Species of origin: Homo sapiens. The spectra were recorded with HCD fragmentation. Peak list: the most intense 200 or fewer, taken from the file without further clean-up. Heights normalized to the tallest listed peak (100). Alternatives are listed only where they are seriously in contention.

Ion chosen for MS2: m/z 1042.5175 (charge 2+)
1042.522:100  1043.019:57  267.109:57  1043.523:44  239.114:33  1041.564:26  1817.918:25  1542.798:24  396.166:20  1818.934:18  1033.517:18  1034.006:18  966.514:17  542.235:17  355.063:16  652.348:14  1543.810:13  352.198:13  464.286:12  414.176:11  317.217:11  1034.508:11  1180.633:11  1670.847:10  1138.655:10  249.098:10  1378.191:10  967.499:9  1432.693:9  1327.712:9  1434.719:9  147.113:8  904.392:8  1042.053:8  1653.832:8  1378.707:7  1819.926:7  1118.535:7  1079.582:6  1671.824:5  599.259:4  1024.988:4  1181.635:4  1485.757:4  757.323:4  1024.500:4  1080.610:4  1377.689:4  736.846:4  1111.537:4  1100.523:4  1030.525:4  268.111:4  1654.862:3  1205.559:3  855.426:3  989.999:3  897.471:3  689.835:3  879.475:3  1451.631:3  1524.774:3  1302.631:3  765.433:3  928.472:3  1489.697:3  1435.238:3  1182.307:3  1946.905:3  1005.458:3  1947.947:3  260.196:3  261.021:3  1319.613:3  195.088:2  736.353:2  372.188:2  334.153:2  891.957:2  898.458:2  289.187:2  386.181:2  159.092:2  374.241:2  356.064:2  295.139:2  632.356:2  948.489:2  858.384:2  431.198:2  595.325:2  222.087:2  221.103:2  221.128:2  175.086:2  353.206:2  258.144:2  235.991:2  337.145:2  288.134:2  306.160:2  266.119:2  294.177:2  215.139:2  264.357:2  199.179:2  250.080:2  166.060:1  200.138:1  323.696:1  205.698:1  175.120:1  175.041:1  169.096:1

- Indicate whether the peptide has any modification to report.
  No.

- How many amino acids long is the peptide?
  19 amino acid residues.

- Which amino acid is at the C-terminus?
  K, lysine.

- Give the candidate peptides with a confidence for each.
  HEFQGGTFTISNLGMFGIK (99%)

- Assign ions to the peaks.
  147.113 y1+ | 215.139 internal TI | 239.114 a2+ | 249.098 b2-H2O+ | 260.196 y2+ | 267.109 b2+ | 268.111 b2+ isotope | 317.217 y3+ | 372.188 internal SNLG | 386.181 a3+ | 396.166 b3-H2O+ | 414.176 b3+ | 464.286 y4+ | 542.235 b4+ | 595.325 y5+ | 599.259 b5+ | 652.348 y6+ | 736.353 b14-H2O++ | 736.846 b14-NH3++ | 757.323 b7+ | 765.433 y7+ | 879.475 y8+ | 904.392 b8+ | 948.489 y9-H2O+ | 966.514 y9+ | 1005.458 b9+ | 1033.517 p-H2O++ | 1034.006 p-NH3++ | 1034.508 p-NH3++ isotope | 1042.522 p++ | 1043.019 p++ isotope | 1043.523 p++ 2nd isotope | 1079.582 y10+ | 1100.523 b10-H2O+ | 1118.535 b10+ | 1180.633 y11+ | 1181.635 y11+ isotope | 1205.559 b11+ | 1319.613 b12+ | 1327.712 y12+ | 1432.693 b13+ | 1485.757 y14+ | 1489.697 b14+ | 1524.774 y15-H2O+ | 1542.798 y15+ | 1543.810 y15+ isotope | 1653.832 y16-NH3+ | 1670.847 y16+ | 1817.918 y17+ | 1818.934 y17+ isotope | 1819.926 y17+ 2nd isotope

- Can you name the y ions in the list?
  y1, y2, y3, y4, y5, y6, y7, y8, y9, y10, y11, y12, y14, y15, y16 and y17.